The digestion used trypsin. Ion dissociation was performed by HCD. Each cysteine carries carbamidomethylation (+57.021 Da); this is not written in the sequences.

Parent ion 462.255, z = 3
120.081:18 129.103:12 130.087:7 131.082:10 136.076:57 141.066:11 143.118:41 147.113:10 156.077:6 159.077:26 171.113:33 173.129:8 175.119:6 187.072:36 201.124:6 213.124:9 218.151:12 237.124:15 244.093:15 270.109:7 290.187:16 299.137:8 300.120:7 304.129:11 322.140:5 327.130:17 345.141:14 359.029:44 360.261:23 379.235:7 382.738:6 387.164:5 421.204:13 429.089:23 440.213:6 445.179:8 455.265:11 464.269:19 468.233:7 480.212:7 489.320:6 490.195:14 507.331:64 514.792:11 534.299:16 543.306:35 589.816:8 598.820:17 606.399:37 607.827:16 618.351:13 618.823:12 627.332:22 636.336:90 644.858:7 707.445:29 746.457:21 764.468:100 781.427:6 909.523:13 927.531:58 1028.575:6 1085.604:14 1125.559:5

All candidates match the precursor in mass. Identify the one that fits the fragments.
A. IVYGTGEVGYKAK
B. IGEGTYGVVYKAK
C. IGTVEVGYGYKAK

B: IGEGTYGVVYKAK.

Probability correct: 99%
Fragment ions: y1-H2O (129.103), y1-NH3 (130.087), GT-CO internal (131.082), immonium Y (136.076), GT-H2O internal (141.066), a2 (143.118), y1 (147.113), GT internal (159.077), b2 (171.113), GE internal (187.072), y2-NH3 (201.124), y2 (218.151), GEG internal (244.093), GTY-H2O internal (304.129), GTY internal (322.140), GEGT internal (345.141), y7++ (382.738), b5-H2O (440.213), y8++ (464.269), y9++ (514.792), y10-H2O++ (534.299), y10++ (543.306), y11-H2O++ (598.820), y11++ (607.827), y12-H2O++ (627.332), y12++ (636.336), y6 (707.445), y7 (764.468), y8 (927.531), y9 (1028.575), y10 (1085.604)